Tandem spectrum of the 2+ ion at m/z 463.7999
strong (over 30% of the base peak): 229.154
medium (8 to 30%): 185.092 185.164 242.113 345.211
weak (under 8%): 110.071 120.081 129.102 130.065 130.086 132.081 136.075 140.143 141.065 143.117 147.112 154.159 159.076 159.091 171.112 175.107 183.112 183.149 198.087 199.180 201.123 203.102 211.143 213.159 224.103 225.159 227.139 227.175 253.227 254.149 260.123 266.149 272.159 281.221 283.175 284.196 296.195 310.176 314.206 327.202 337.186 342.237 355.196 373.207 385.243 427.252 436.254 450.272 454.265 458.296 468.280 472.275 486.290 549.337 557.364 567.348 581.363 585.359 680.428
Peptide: LVTTGIIPL, probability 98%
PTMs: none | Precursor mass error: +0.5 ppm | Matched intensity: 70% | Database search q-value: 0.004 | From protein: BMA-HSR-9, isoform c (Bma-hsr-9, A0A1P6C612) | Protein's organism: Brugia malayi | Observed mass: 925.585 Da | Order not fixed by the main ion series: L1-V2, T4-G5, P8-L9
Peak labels: y2 at 229.15 | y3 at 342.24 | b2 at 213.16 | b3 at 314.21 | b5 at 472.28 | b6 at 585.36 | y2-H2O at 211.14 | b3-H2O at 296.20 | b5-H2O at 454.27 | b6-H2O at 567.35 | b7-H2O at 680.43 | a2 at 185.16 | a6 at 557.36 | int. TG-H2O at 141.07 | int. GI-CO at 143.12 | int. TG at 159.08 | int. GI at 171.11 | int. TT-CO at 175.11 | int. VT-H2O at 183.11 | int. TT-H2O at 185.09 | int. II-CO at 199.18 | int. VT at 201.12 | int. TT at 203.10 | int. II at 227.18 | int. TTG-H2O at 242.11 | int. TGI-H2O at 254.15 | int. TTG at 260.12 | int. TGI at 272.16 | int. GII at 284.20 | int. TTGI at 373.21 | int. TGII at 385.24

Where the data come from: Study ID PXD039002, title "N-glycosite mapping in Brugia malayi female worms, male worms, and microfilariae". Sample from Brugia malayi. Protease: trypsin. Note that the data were acquired on Q Exactive with HCD fragmentation.